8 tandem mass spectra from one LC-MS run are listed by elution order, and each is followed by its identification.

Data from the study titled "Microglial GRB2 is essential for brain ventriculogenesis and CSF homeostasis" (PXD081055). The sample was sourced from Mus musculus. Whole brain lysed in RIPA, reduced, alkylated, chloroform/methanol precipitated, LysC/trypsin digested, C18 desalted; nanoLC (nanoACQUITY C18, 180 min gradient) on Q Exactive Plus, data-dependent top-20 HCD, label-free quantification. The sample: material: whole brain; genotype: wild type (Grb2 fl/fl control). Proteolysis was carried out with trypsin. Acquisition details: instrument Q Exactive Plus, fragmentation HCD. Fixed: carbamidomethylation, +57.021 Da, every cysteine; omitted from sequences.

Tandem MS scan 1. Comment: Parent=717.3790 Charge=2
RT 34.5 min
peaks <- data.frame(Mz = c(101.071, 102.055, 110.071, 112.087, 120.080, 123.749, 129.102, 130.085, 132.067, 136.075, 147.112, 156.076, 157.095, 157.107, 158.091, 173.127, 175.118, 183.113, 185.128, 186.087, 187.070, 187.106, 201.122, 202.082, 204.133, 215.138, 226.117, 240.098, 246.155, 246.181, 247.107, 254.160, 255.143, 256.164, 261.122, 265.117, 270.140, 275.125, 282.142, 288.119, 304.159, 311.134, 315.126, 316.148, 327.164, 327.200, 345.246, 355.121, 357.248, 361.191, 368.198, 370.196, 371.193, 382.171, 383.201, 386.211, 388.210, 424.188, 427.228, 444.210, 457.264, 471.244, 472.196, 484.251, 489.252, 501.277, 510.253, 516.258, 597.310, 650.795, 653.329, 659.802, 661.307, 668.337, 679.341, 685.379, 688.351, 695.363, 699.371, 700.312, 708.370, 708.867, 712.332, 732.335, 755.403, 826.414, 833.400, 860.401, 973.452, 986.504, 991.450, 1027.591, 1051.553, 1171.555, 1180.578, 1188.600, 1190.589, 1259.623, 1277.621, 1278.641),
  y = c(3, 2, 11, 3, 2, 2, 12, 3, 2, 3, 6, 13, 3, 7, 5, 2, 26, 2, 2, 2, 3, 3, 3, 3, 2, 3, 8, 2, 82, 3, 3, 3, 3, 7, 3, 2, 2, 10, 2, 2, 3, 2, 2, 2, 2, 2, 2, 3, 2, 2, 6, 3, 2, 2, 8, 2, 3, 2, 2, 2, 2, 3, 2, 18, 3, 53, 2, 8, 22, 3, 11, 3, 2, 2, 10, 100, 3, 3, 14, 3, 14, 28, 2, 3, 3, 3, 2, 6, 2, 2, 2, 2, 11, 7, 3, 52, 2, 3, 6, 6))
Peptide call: RPEPAQPPISDAR
Match confidence: 90%
Identified fragments:
- y1, 175.12
- y2, 246.16
- y7, 755.40
- y10, 1051.55
- y11, 1180.58
- b2, 254.16
- b3, 383.20
- b6, 679.34
- b11, 1188.60
- b12, 1259.62
- y1-H2O, 157.11
- y1-NH3, 158.09
- b11-NH3, 1171.56
- parent-H2O++, 708.37
- parent-NH3++, 708.87
- int(ISD), 316.15
- int(PPISD), 510.25
- Q immonium, 101.07
- E immonium, 102.06
- R-NH3 immonium, 112.09

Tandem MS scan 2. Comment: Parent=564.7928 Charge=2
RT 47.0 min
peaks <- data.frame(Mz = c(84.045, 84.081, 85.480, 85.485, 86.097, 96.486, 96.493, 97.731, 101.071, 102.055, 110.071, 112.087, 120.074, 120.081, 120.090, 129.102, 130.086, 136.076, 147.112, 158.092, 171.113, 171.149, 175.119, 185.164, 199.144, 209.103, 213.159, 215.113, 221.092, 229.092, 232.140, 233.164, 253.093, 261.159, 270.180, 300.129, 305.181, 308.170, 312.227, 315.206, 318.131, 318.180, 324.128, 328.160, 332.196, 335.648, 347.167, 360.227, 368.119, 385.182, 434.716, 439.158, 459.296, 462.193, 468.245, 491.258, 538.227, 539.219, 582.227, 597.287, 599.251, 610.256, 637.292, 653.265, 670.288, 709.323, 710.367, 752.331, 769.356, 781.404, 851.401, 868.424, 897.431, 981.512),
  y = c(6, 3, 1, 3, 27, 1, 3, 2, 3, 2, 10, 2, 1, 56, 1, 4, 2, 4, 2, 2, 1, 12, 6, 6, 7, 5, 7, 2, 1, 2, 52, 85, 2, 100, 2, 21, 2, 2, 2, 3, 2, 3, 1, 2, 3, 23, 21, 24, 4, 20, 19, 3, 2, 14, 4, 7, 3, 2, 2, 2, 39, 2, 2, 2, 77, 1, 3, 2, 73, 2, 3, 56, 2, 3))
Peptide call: FLVVAHDDGR
Match confidence: 99%
Identified fragments:
- y1, 175.12
- y2, 232.14
- y3, 347.17
- y4, 462.19
- y5, 599.25
- y5++, 300.13
- y6, 670.29
- y6++, 335.65
- y7, 769.36
- y7++, 385.18
- y8, 868.42
- y8++, 434.72
- y9, 981.51
- y9++, 491.26
- b2, 261.16
- b3, 360.23
- b4, 459.30
- y1-NH3, 158.09
- y2-NH3, 215.11
- y5-NH3, 582.23
- y6-NH3, 653.27
- y7-NH3, 752.33
- y8-NH3, 851.40
- a2, 233.16
- int(VA), 171.11
- int(VV-CO), 171.15
- int(LV-CO), 185.16
- int(VV), 199.14
- int(AH), 209.10
- int(LV), 213.16
- int(HD), 253.09
- int(VVA), 270.18
- int(VAH), 308.17
- int(LVV), 312.23
- int(AHD), 324.13
- int(HDD), 368.12
- int(AHDD), 439.16
- L/I immonium, 86.10
- H immonium, 110.07
- R-NH3 immonium, 112.09
- F immonium, 120.08
Another precursor seems to contribute: QGTFHSQQALEYGTK, charge 3, m/z 565.61; its peaks: y1 147.11, y3 305.18, y4 468.25, y5 597.29, y6 710.37, y7 781.40

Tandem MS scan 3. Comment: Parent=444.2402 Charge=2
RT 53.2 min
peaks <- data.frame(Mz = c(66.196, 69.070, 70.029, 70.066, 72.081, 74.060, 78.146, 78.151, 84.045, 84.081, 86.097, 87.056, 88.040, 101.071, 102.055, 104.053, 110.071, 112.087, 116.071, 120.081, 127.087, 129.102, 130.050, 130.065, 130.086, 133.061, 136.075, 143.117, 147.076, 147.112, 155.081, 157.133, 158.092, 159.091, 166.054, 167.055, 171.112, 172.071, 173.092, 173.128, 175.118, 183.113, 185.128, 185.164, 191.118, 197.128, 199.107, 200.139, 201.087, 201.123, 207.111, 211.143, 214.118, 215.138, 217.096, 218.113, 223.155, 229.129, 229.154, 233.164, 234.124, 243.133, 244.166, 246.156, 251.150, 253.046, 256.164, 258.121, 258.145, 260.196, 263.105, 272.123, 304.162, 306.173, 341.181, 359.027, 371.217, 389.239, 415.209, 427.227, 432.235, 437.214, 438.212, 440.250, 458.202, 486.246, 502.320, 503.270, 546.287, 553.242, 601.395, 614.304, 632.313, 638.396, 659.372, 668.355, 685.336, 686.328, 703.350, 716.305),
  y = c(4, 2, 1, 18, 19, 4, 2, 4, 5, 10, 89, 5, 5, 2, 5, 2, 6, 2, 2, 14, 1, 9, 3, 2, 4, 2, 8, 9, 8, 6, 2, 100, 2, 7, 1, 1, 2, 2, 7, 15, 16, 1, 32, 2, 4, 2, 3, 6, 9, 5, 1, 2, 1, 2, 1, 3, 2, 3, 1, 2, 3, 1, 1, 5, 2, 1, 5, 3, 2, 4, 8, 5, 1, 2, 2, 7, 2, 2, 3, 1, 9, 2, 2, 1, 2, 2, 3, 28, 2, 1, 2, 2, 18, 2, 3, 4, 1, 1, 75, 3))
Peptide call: AEALAWAR
Match confidence: 98%
Identified fragments:
- y1, 175.12
- y2, 246.16
- y3, 432.24
- y4, 503.27
- b2, 201.09
- b3, 272.12
- y1-NH3, 158.09
- y2-NH3, 229.13
- y3-NH3, 415.21
- y4-NH3, 486.25
- a2, 173.09
- int(ALA), 256.16
- E-H2O immonium, 84.05
- L/I immonium, 86.10
- E immonium, 102.06
- R-NH3 immonium, 112.09
- W immonium, 159.09

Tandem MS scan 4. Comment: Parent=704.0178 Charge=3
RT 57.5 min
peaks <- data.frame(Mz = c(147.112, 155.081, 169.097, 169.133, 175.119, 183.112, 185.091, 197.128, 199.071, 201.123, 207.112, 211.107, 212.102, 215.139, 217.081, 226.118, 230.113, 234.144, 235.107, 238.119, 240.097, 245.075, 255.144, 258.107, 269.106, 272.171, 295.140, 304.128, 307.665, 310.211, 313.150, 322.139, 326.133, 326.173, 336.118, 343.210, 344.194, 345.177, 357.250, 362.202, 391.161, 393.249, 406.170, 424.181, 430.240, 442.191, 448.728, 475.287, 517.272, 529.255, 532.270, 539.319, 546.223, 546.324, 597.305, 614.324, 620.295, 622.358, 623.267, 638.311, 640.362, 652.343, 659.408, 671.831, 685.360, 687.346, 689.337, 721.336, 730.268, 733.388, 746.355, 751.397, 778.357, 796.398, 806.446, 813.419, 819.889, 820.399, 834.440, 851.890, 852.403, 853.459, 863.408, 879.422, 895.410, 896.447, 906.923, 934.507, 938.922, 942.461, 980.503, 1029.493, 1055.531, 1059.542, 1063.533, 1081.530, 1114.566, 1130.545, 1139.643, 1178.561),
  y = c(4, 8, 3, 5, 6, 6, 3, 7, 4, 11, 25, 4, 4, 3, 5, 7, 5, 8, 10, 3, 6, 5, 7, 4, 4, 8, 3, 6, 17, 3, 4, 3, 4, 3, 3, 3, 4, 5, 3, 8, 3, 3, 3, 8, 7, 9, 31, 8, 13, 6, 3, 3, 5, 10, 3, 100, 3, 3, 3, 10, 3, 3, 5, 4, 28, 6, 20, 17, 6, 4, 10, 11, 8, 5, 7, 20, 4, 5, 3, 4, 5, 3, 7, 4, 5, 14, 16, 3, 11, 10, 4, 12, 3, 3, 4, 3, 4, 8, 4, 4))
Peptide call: GPASEPVLTQTSEQAPSSAPR
Match confidence: 99%
Identified fragments:
- y1, 175.12
- y2, 272.17
- y3, 343.21
- y4, 430.24
- y5, 517.27
- y6, 614.32
- y6++, 307.67
- y7, 685.36
- y8, 813.42
- y9, 942.46
- y10, 1029.49
- y11, 1130.55
- b2, 155.08
- b3, 226.12
- b4, 313.15
- b5, 442.19
- b7, 638.31
- b8, 751.40
- b10, 980.50
- y2-NH3, 255.14
- y4-NH3++, 207.11
- y8-NH3, 796.40
- b4-H2O, 295.14
- b5-H2O, 424.18
- b8-H2O, 733.39
- b9-H2O, 834.44
- b11-H2O, 1063.53
- int(PA), 169.10
- int(PV-CO), 169.13
- int(PS), 185.09
- int(PV), 197.13
- int(SE-H2O), 199.07
- int(TQ-H2O), 212.10
- int(LT), 215.14
- int(SE), 217.08
- int(TQ), 230.11
- int(EQ-H2O), 240.10
- int(EQ), 258.11
- int(PVL), 310.21
- int(EPV), 326.17
- int(PVLTQ), 539.32
- int(PVLTQT), 640.36
Another precursor seems to contribute: EVDEQM[Oxidation]LAIQSK, charge 2, m/z 703.85; its peaks: y1 147.11, y2 234.14, y3 362.20, y4 475.29, y5 546.32, y6 659.41, y7 806.45

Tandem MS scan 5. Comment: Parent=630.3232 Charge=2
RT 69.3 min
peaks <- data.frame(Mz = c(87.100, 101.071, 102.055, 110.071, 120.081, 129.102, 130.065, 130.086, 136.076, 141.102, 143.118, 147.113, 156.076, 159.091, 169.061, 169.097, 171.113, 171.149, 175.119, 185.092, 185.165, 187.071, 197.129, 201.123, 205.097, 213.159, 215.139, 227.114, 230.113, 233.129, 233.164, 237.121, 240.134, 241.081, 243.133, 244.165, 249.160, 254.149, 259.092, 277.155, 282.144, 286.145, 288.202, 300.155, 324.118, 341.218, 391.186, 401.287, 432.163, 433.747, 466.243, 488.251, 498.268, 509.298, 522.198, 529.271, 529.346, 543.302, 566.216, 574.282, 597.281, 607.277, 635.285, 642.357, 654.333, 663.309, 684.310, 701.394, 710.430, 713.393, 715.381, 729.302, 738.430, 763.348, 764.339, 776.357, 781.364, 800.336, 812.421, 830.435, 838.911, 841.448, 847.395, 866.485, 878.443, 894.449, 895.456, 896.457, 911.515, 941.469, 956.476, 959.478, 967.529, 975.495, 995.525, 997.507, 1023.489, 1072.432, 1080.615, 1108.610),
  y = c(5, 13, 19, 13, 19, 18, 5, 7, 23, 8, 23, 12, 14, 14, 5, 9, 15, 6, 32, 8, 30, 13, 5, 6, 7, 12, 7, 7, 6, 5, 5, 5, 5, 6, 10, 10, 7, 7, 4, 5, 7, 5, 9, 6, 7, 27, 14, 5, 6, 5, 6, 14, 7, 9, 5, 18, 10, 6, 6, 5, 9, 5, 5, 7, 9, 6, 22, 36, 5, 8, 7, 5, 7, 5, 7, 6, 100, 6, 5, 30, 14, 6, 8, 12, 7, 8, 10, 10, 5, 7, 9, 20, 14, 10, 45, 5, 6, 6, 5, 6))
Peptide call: FGVDQALPQER
Match confidence: 90%
Competing matches: EGLEEGDQILR picked at isotope +1, 5%
Another sequence also explains some of the peaks.
Identified fragments, taking the likeliest candidate:
- y1, 175.12
- y4, 529.27
- y5, 642.36
- y6, 713.39
- y7, 841.45
- b2, 205.10
- b9, 956.48
- Q immonium, 101.07
- E immonium, 102.06
- F immonium, 120.08
Another precursor seems to contribute: VLSRPNAQELPSMYQR, charge 3, m/z 630.33; its peaks: b2 213.16, y3 466.24, y4 597.28, y5 684.31, y6 781.36, b8 866.49, y7 894.45, b9 995.53, y8 1023.49, b10 1108.61

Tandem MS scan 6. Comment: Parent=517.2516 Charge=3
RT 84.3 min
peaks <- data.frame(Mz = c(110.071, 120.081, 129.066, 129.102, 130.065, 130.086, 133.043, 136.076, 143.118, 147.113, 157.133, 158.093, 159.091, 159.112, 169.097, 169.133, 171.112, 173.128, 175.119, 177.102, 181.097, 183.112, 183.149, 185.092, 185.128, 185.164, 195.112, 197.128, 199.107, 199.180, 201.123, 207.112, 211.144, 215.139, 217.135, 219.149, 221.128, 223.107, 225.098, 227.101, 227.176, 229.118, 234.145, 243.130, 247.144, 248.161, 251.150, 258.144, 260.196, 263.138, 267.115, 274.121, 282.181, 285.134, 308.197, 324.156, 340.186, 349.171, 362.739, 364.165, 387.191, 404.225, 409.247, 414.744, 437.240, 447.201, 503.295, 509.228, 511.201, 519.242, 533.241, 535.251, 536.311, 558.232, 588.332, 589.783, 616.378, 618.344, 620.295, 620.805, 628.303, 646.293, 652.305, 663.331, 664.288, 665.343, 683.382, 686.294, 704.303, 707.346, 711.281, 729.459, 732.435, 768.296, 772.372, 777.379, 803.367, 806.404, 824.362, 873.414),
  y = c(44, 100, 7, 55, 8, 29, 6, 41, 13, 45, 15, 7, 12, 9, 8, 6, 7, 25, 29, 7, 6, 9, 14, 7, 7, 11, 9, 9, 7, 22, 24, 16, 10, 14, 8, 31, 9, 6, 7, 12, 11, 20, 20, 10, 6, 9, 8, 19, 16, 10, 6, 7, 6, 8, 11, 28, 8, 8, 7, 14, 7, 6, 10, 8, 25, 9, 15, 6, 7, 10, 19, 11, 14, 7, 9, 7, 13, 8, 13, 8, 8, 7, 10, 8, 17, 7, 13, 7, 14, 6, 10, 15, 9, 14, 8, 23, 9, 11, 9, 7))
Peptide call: VFPPEIVEQM[Oxidation]GCK
Match confidence: 99%
Identified fragments:
- y1, 147.11
- y3, 364.17
- y4, 511.20
- y6, 768.30
- y11++, 652.31
- b2, 247.14
- b6, 683.38
- y1-H2O, 129.10
- y1-NH3, 130.09
- y4-CH4SO, 447.20
- y6-CH4SO, 704.30
- y7-CH4SO, 803.37
- a2, 219.15
- F immonium, 120.08
- C(cam) immonium, 133.04

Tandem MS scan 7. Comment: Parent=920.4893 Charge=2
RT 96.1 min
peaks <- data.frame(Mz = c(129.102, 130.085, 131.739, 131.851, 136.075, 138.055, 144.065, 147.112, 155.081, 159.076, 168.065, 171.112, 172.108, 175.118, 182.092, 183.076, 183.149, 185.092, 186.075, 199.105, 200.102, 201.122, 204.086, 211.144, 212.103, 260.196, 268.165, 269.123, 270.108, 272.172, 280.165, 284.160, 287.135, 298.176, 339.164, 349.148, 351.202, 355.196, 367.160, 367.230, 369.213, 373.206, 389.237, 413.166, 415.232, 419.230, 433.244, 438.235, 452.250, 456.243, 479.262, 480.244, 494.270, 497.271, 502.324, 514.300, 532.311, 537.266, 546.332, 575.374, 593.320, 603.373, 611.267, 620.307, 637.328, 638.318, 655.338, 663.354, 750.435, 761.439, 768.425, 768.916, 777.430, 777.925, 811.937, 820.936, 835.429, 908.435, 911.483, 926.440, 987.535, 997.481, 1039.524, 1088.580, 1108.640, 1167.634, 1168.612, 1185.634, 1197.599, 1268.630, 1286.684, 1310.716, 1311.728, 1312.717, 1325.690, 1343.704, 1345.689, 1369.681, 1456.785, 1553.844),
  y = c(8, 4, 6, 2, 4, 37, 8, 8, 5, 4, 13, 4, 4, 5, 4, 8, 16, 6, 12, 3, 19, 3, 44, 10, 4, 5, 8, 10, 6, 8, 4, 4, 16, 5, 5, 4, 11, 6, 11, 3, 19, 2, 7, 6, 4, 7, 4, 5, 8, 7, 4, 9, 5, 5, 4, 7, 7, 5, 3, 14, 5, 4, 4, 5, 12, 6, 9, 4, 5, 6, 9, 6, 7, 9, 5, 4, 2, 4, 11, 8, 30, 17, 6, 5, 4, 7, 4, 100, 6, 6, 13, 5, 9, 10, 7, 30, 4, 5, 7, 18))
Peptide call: QASPLGTPTPEADTTLLK
Match confidence: 99%
Identified fragments:
- y1, 147.11
- y2, 260.20
- y5, 575.37
- y7, 761.44
- y9, 987.54
- y9++, 494.27
- y10, 1088.58
- y11, 1185.63
- y11++, 593.32
- y12, 1286.68
- y13, 1343.70
- y14, 1456.79
- y15, 1553.84
- y15++, 777.43
- y16++, 820.94
- b2, 200.10
- b3, 287.14
- b5, 497.27
- b7, 655.34
- y1-H2O, 129.10
- y1-NH3, 130.09
- y11-NH3, 1168.61
- y13-H2O, 1325.69
- y13-H2O++, 663.35
- y15-H2O++, 768.43
- y15-NH3++, 768.92
- y16-H2O++, 811.94
- b2-H2O, 182.09
- b2-NH3, 183.08
- b3-H2O, 269.12
- b3-NH3, 270.11
- b4-NH3, 367.16
- b5-H2O, 479.26
- b5-NH3, 480.24
- b6-NH3, 537.27
- b7-H2O, 637.33
- b7-NH3, 638.32
- b9-H2O, 835.43
- a2, 172.11
- parent-H2O++, 911.48
- int(AS), 159.08
- int(LG), 171.11
- int(PL-CO), 183.15
- int(SP), 185.09
- int(TP), 199.11
- int(PL), 211.14
- int(PLG), 268.17
- int(SPL-H2O), 280.17
- int(SPL), 298.18
- int(SPLG), 355.20
- int(ASPL), 369.21
- int(PEAD), 413.17
- int(PTPEAD), 611.27

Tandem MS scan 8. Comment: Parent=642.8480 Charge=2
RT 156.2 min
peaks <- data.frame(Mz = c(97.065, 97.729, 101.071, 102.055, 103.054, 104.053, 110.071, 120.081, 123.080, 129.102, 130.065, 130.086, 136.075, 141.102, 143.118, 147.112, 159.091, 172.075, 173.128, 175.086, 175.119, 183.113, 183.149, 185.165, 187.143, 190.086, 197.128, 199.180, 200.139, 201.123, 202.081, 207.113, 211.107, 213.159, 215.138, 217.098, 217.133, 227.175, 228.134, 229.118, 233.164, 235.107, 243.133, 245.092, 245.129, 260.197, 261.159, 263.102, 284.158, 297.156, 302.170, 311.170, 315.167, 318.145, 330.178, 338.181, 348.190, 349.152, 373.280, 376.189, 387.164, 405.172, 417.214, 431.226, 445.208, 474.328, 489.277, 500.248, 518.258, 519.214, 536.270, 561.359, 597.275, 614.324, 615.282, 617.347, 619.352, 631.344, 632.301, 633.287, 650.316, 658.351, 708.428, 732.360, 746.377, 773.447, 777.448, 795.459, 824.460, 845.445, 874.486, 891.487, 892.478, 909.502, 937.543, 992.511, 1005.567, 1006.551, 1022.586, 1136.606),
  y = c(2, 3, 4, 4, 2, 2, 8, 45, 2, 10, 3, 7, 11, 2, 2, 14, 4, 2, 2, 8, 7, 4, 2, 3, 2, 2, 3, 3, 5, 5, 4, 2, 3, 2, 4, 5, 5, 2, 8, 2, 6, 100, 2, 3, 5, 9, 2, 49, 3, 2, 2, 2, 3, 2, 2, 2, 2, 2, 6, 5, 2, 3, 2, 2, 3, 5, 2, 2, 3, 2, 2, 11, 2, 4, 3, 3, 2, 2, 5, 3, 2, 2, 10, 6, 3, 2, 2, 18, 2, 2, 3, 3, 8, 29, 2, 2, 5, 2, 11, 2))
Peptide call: DFLNSFSTLLK
Match confidence: 99%
Identified fragments:
- y1, 147.11
- y2, 260.20
- y3, 373.28
- y4, 474.33
- y5, 561.36
- y6, 708.43
- y7, 795.46
- y8, 909.50
- y9, 1022.59
- b2, 263.10
- b3, 376.19
- y1-H2O, 129.10
- y1-NH3, 130.09
- y7-H2O, 777.45
- y8-H2O, 891.49
- y8-NH3, 892.48
- y9-NH3, 1005.57
- b2-H2O, 245.09
- a2, 235.11
- a3, 348.19
- int(TL-CO), 187.14
- int(TL-H2O), 197.13
- int(LL-CO), 199.18
- int(LN-CO), 200.14
- int(NS), 202.08
- int(TL), 215.14
- int(LL), 227.18
- int(LN), 228.13
- int(FL-CO), 233.16
- int(FL), 261.16
- int(STL-H2O), 284.16
- int(LNS-H2O), 297.16
- int(STL), 302.17
- int(LNS), 315.17
- int(NSF), 349.15
- F immonium, 120.08